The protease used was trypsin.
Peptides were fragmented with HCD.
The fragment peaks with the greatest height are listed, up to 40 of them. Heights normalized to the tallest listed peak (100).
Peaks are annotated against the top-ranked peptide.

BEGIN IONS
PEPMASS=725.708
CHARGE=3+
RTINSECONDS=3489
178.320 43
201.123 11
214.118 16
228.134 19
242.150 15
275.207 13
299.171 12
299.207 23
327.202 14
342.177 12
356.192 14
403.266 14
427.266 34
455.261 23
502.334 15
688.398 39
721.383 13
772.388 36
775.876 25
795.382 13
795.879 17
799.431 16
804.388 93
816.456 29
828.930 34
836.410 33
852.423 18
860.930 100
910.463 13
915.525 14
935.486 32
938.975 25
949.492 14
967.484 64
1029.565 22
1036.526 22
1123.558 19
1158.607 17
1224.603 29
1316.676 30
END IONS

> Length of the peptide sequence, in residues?
A total of 22 residues.

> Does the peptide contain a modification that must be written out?
Yes. Mods: oxidation on M10.

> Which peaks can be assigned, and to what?
214.118 int(NV) | 228.134 int(VQ) | 242.150 b3 | 275.207 y2 | 299.171 b4 | 327.202 int(LGGV) | 342.177 int(NVQ) | 356.192 b5 | 403.266 y3 | 427.266 a6 | 455.261 b6 | 502.334 y4 | 688.398 y6 | 772.388 y15-CH4SO^2+ | 775.876 y14^2+ | 795.382 y15-H2O^2+ | 795.879 y15-NH3^2+ | 799.431 y7-NH3 | 804.388 y15^2+ | 816.456 y7 | 828.930 y16-CH4SO^2+ | 852.423 y16-NH3^2+ | 860.930 y16^2+ | 910.463 y17^2+ | 915.525 y8 | 935.486 y19-CH4SO^2+ | 938.975 y18^2+ | 967.484 y19^2+ | 1029.565 y9 | 1158.607 y10 | 1316.676 y12

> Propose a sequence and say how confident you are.
GALGGVLGSM[+15.9949]GTENVQGEVQKK [almost certain, 99%]

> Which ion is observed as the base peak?
m/z 860.930 corresponds to y16^2+, i.e. the last 16 residues (LGSMGTENVQGEVQKK), charge 2+.